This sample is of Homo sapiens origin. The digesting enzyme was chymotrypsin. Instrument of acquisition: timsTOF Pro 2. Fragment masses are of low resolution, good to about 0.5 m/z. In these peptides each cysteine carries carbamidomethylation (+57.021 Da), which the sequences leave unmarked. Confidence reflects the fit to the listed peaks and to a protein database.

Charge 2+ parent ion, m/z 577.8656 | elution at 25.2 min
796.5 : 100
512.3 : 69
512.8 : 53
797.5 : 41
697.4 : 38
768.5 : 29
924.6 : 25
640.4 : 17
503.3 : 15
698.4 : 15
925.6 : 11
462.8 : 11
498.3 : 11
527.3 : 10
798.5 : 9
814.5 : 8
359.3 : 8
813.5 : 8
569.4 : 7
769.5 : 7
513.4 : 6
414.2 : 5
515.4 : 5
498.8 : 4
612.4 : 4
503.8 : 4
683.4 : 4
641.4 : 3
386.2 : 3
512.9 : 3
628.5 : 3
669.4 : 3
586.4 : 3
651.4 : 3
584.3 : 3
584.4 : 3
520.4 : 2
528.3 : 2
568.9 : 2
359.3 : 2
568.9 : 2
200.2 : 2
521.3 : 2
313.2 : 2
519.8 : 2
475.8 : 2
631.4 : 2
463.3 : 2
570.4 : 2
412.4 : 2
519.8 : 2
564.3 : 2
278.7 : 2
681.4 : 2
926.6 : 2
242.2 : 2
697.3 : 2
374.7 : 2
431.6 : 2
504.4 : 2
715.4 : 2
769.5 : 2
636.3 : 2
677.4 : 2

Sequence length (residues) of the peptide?
Its length is 11 residues.

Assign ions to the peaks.
359.3: y(3) +KVL
515.4: y(5) +GV
628.5: y(6) +I
414.2: b(4)
527.3: b(5) +I
640.4: b(6) +I
697.4: b(7) +G
796.5: b(8) +V
924.6: b(9) +K
462.8: b(9)++
512.3: b(10)++ +V
498.3: y(5)-NH3
503.3: b(10)-H2O++
200.2: a(2)
386.2: a(4)
612.4: a(6)
669.4: a(7)
768.5: a(8)
568.9: precursor-H2O++
528.3: b(5) 13C
641.4: b(6) 13C
698.4: b(7) 13C
797.5: b(8) 13C
925.6: b(9) 13C

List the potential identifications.
ARGEIIGVKVL
Posterior probability: 99%

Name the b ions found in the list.
b4, b5, b6, b7, b8, b9 and b10.